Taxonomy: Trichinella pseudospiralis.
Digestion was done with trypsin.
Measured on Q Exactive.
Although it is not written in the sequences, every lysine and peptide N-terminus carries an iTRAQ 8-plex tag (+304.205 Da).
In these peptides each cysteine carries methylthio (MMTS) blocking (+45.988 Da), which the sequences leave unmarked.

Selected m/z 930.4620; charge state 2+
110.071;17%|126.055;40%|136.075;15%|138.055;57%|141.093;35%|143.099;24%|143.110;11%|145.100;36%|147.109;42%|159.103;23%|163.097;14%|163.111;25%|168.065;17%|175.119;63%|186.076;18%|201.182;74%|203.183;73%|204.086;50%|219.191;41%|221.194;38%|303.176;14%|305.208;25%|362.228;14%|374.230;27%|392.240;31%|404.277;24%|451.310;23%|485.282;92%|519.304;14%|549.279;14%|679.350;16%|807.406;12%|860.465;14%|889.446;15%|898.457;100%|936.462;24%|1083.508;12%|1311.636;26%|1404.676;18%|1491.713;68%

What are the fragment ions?
175.12 = y1 +R; 303.18 = y2 +Q; 549.28 = y4 +M(+15.99)V; 392.24 = b1 +S; 679.35 = b4 +GTE; 807.41 = b5 +Q; 936.46 = b6 +E; 1083.51 = b7 +F; 1311.64 = b9 +ID; 485.28 = y4-CH4SO; 1404.68 = y12-CH4SO; 898.46 = precursor-CH4SO++; 305.21 = intact tag

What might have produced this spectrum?
SGTEQEFIDM(+15.99)VQR - 0.99

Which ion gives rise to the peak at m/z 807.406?
The m/z 807.406 peak is b5, meaning the first 5 residues (SGTEQ), charge 1+.